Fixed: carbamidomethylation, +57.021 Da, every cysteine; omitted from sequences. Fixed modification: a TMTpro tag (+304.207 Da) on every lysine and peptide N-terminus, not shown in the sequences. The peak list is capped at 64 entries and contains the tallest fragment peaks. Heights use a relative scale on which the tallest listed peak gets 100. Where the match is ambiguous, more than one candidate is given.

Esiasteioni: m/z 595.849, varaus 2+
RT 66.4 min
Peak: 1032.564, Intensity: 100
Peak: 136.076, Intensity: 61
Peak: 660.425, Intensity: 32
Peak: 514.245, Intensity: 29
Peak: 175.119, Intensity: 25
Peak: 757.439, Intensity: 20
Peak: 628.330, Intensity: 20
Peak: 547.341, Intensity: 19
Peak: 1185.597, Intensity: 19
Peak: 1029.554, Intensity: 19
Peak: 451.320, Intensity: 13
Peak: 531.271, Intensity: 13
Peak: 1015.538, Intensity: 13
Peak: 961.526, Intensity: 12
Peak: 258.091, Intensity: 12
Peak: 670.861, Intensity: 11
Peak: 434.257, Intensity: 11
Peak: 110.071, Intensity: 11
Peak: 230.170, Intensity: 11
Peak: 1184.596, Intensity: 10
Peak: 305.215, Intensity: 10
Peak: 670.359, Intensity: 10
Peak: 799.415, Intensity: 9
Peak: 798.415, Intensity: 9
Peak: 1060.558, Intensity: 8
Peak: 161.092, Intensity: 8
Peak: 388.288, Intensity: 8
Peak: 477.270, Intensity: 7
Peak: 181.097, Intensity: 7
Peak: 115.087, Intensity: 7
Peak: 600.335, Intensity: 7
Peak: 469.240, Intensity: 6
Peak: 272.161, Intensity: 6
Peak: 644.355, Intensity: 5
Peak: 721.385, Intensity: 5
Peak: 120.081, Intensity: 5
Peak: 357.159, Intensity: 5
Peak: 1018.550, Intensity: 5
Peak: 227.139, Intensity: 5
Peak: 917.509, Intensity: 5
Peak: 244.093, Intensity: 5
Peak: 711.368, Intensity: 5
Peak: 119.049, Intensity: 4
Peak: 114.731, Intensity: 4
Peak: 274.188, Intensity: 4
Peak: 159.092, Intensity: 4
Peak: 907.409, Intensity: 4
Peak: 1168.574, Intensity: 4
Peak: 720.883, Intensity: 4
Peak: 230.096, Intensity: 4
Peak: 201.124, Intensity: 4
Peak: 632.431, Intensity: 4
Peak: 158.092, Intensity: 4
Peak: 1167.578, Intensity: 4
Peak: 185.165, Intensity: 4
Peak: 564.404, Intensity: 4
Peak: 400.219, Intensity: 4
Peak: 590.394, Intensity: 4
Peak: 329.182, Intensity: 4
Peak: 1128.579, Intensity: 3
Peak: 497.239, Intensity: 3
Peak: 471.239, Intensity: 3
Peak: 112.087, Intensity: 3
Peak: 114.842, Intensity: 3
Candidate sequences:
#1 ELLPCVR (fairly high)
Mods: only the fixed ones
Intensity explained: 28%
Cleavages seen: 5 of 6
Source protein: Ferroptosis suppressor protein 1 (Aifm2, Q8BUE4)
Taxon: Mus musculus
Explained peaks:
Peak: 1032.564, Intensity: 100 = ?
Peak: 136.076, Intensity: 61 = ?
Peak: 660.425, Intensity: 32 = b3+
Peak: 514.245, Intensity: 29 = y4-NH3+
Peak: 175.119, Intensity: 25 = y1+
Peak: 757.439, Intensity: 20 = y6+
Peak: 628.330, Intensity: 20 = ?
Peak: 547.341, Intensity: 19 = b2+
Peak: 1185.597, Intensity: 19 = ?
Peak: 1029.554, Intensity: 19 = ?
Peak: 451.320, Intensity: 13 = ?
Peak: 531.271, Intensity: 13 = y4+
Peak: 1015.538, Intensity: 13 = ?
Peak: 961.526, Intensity: 12 = ?
Peak: 258.091, Intensity: 12 = ?
Peak: 670.861, Intensity: 11 = ?
Peak: 434.257, Intensity: 11 = b1+
Peak: 110.071, Intensity: 11 = ?
Peak: 230.170, Intensity: 11 = ?
Peak: 1184.596, Intensity: 10 = ?
Peak: 305.215, Intensity: 10 = cleaved tag
Peak: 670.359, Intensity: 10 = ?
Peak: 799.415, Intensity: 9 = ?
Peak: 798.415, Intensity: 9 = ?
Peak: 1060.558, Intensity: 8 = ?
Peak: 161.092, Intensity: 8 = ?
Peak: 388.288, Intensity: 8 = ?
Peak: 477.270, Intensity: 7 = ?
Peak: 181.097, Intensity: 7 = ?
Peak: 115.087, Intensity: 7 = ?
Peak: 600.335, Intensity: 7 = ?
Peak: 469.240, Intensity: 6 = ?
Peak: 272.161, Intensity: 6 = ?
Peak: 644.355, Intensity: 5 = y5+
Peak: 721.385, Intensity: 5 = ?
Peak: 120.081, Intensity: 5 = ?
Peak: 357.159, Intensity: 5 = int PCV
Peak: 1018.550, Intensity: 5 = ?
Peak: 227.139, Intensity: 5 = ?
Peak: 917.509, Intensity: 5 = b5+
Peak: 244.093, Intensity: 5 = ?
Peak: 711.368, Intensity: 5 = ?
Peak: 119.049, Intensity: 4 = ?
Peak: 114.731, Intensity: 4 = ?
Peak: 274.188, Intensity: 4 = y2+
Peak: 159.092, Intensity: 4 = ?
Peak: 907.409, Intensity: 4 = ?
Peak: 1168.574, Intensity: 4 = ?
Peak: 720.883, Intensity: 4 = ?
Peak: 230.096, Intensity: 4 = ?
Peak: 201.124, Intensity: 4 = ?
Peak: 632.431, Intensity: 4 = a3+
Peak: 158.092, Intensity: 4 = y1-NH3+
Peak: 1167.578, Intensity: 4 = ?
Peak: 185.165, Intensity: 4 = ?
Peak: 564.404, Intensity: 4 = ?
Peak: 400.219, Intensity: 4 = ?
Peak: 590.394, Intensity: 4 = ?
Peak: 329.182, Intensity: 4 = ?
Peak: 1128.579, Intensity: 3 = ?
Peak: 497.239, Intensity: 3 = ?
Peak: 471.239, Intensity: 3 = ?
Peak: 112.087, Intensity: 3 = immonium R-NH3
Peak: 114.842, Intensity: 3 = ?

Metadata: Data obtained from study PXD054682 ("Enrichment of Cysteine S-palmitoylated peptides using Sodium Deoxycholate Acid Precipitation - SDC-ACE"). Species listed for the study: Acyrthosiphon pisum and Mus musculus. The study introduces SDC-ACE, an enrichment method for S-palmitoylated peptides based on their co-precipitation with sodium deoxycholate under acidic conditions. It is applied to mouse brain, to six mouse tissues compared by TMTpro labelling, and to brains of diabetic db/db mice versus wild type. The sample: material: tissue membrane protein fraction (pooled TMT mix of six tissues); tmt channels: kidney, heart, brain, liver, brown adipose tissue, white adipose tissue (2 replicates each), tissue mixture; extract: SDC-ACE enriched de-palmitoylated peptides; method: TMTpro labelling, high pH RP fractionation, Orbitrap Exploris 480, HCD; fraction: high pH fraction 04. The digest was prepared with trypsin. Fragmentation type: HCD.